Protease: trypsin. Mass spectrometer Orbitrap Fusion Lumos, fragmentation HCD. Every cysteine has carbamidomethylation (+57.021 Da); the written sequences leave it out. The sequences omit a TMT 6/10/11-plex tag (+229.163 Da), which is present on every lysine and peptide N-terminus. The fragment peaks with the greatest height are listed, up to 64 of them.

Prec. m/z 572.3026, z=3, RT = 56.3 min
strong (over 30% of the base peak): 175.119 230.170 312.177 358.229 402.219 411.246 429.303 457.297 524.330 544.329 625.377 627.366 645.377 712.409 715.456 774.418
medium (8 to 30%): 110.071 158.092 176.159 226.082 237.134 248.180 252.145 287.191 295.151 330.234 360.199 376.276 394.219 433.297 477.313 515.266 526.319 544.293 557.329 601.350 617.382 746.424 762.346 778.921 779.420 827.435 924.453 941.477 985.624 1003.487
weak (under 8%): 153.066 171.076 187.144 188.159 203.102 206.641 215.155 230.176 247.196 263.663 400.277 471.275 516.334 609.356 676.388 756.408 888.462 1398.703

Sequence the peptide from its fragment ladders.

For the precursor at m/z 572.3026 in charge state 3+, the neutral mass is 1713.886 Da.

y ions read from the C-terminal end; the starting point is water plus a proton (19.018):
y1 175.119: +156.101 = R
y2 312.177: +137.058 = H
y3 411.246: +99.069 = V
y4 524.330: +113.084 = L/I
y5 625.377: +101.047 = T
y6 712.409: +87.032 = S
y7 827.435: +115.026 = D
y8 941.477: +114.042 = N
How far from the last y ion to MH+? 773.42 = an unassigned stretch

b ladder as read from the N-terminus, with a proton (1.007) as the base:
b1 358.229: +357.222 = Q with the terminal +229.16
b2 457.297: +99.068 = V
b3 544.329: +87.032 = S
b4 645.377: +101.048 = T
b5 774.418: +129.041 = E
b6 888.462: +114.044 = N
b7 1003.487: +115.025 = D

The assignment is QVSTENDSTLVHR, and calculation gives its mass as 1713.885 Da. These steps cannot tell L from I.

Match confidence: high, 99%
Ion assignments:
110.071 H immonium
158.092 y1-17
175.119 y1
230.170 whole tag
237.134 VH internal
295.151 y2-17
312.177 y2
330.234 a1
358.229 b1
394.219 y3-17
411.246 y3
429.303 a2
457.297 b2
516.334 a3
524.330 y4
526.319 b3-18
544.329 b3
617.382 a4
625.377 y5
627.366 b4-18
645.377 b4
712.409 y6
746.424 a5
756.408 b5-18
774.418 b5
827.435 y7
888.462 b6
924.453 y8-17
941.477 y8
1003.487 b7